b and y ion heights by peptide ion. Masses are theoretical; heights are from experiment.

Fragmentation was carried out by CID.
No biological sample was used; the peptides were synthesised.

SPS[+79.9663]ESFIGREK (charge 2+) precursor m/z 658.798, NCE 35
276.1554 1.00 [y2]
352.0904 1.00 [b3]
418.7349 3.00 [y7++]
432.2565 1.00 [y3]
481.1330 1.00 [b4]
483.2562 17.00 [y8++]
489.2780 14.00 [y4]
566.7554 100.00 [y9++]
568.1650 2.00 [b5]
585.7450 5.00 [b10++]
602.3621 5.00 [y5]
615.2817 3.00 [y10++]
749.4304 5.00 [y6]
828.3175 2.00 [b7]
836.4625 8.00 [y7]
965.5051 23.00 [y8]
1170.4827 2.00 [b10]

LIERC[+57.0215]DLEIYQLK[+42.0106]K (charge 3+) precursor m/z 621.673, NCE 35
215.6548 4.00 [y3++]
227.1754 7.00 [b2]
317.2183 28.00 [y2]
356.2180 3.00 [b3]
361.2158 20.00 [y5++]
394.1920 5.00 [b6++]
417.7578 24.00 [y6++]
430.3024 30.00 [y3]
450.7340 6.00 [b7++]
482.2791 11.00 [y7++]
512.3191 15.00 [b4]
515.2553 58.01 [b8++]
538.8212 5.00 [y8++]
558.3610 54.98 [y4]
571.7974 100.00 [b9++]
596.3346 4.00 [y9++]
653.3290 23.00 [b10++]
672.3497 6.00 [b5]
717.3583 27.00 [b11++]
721.4243 91.02 [y5]
754.4005 2.00 [y11++]
773.9003 18.01 [b12++]
787.3767 11.00 [b6]
818.9218 35.01 [y12++]
834.5084 37.99 [y6]
858.9531 66.99 [b13++]
875.4638 6.00 [y13++]
900.4608 16.00 [b7]
963.5510 6.00 [y7]
1029.5034 37.99 [b8]
1142.5874 22.00 [b9]
1305.6508 2.00 [b10]
1546.7933 1.00 [b12]

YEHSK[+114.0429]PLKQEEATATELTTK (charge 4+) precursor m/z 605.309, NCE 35
231.6497 2.00 [y4++]
248.1605 4.00 [y2]
293.1132 11.00 [b2]
346.6949 13.00 [y6++]
349.2082 12.00 [y3]
382.2134 10.00 [y7++]
428.7010 5.00 [b6++]
430.1721 7.00 [b3]
432.7373 7.00 [y8++]
452.2299 2.00 [b10+++]
462.2922 27.00 [y4]
468.2558 4.00 [y9++]
483.9192 5.00 [y13+++]
495.2440 23.00 [b11+++]
517.2042 5.00 [b4]
518.9231 79.00 [b12+++]
521.6139 1.00 [y14+++]
532.7772 11.00 [y10++]
549.2905 6.00 [b8++]
552.6057 54.00 [b13+++]
576.2847 91.02 [b14+++]
591.3348 35.01 [y5]
613.3198 2.00 [b9++]
634.6775 1.00 [y16+++]
652.9814 16.00 [b16+++]
663.6882 2.00 [y17+++]
677.8411 10.00 [b10++]
690.6761 13.00 [b17+++]
692.3825 100.00 [y6]
709.3745 15.00 [y18+++]
724.3587 12.00 [b18+++]
725.3752 5.00 [y13++]
742.3624 37.01 [b11++]
752.3887 6.00 [y19+++]
758.0413 2.00 [b19+++]
759.3420 3.00 [b5]
763.4196 43.99 [y7]
777.8810 36.01 [b12++]
828.4048 24.00 [b13++]
830.4436 2.00 [y15++]
856.3948 2.00 [b6]
864.4673 45.00 [y8]
914.4472 4.00 [b15++]
935.5044 4.00 [y9]
978.9685 2.00 [b16++]
1035.5105 1.00 [b17++]

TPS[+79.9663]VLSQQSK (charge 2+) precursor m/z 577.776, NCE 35
199.1077 28.00 [b2]
234.1448 26.00 [y2]
289.1506 2.00 [y5++]
345.6927 37.01 [y6++]
362.2034 24.00 [y3]
366.1061 11.00 [b3]
395.2269 3.00 [y7++]
465.1745 39.99 [b4]
478.7261 18.99 [y8++]
490.2620 20.00 [y4]
527.2524 96.00 [y9++]
665.2906 7.00 [b6]
690.3781 100.00 [y6]
789.4465 27.00 [y7]
793.3492 12.00 [b7]
921.4077 7.00 [b8]
956.4448 27.00 [y8]
1008.4398 7.00 [b9]
1053.4976 1.00 [y9]

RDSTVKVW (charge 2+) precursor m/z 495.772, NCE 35
205.0972 22.00 [y1]
272.1353 2.00 [b2]
304.1656 20.00 [y2]
344.1928 1.00 [b6++]
393.7271 100.00 [b7++]
432.2605 5.00 [y3]
460.2150 3.00 [b4]
531.3289 3.00 [y4]
559.2834 26.00 [b5]
687.3784 62.01 [b6]
719.4086 2.00 [y6]
786.4468 22.00 [b7]

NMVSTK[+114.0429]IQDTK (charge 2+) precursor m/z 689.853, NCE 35
246.0907 15.00 [b2]
248.1605 26.00 [y2]
302.6687 2.00 [y5++]
345.1591 48.00 [b3]
363.1874 16.00 [y3]
388.1920 3.00 [b6++]
432.1911 13.00 [b4]
444.7340 1.00 [b7++]
474.2614 8.00 [y7++]
491.2460 37.01 [y4]
508.7633 22.00 [b8++]
517.7775 10.00 [y8++]
533.2388 12.00 [b5]
567.3117 50.98 [y9++]
604.3301 43.99 [y5]
632.8319 83.98 [y10++]
775.3767 10.00 [b6]
846.4680 25.00 [y6]
888.4608 23.00 [b7]
947.5156 29.00 [y7]
1016.5193 23.00 [b8]
1034.5476 100.00 [y8]
1131.5463 18.99 [b9]
1133.6161 27.00 [y9]
1232.5940 5.00 [b10]

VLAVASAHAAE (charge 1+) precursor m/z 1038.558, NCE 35
427.1936 11.00 [y4]
454.3024 1.00 [b5]
498.2307 2.00 [y5]
585.2627 6.00 [y6]
612.3715 6.00 [b7]
656.2998 7.00 [y7]
749.4304 49.00 [b8]
755.3682 4.00 [y8]
820.4676 100.00 [b9]
826.4053 6.00 [y9]
891.5047 91.99 [b10]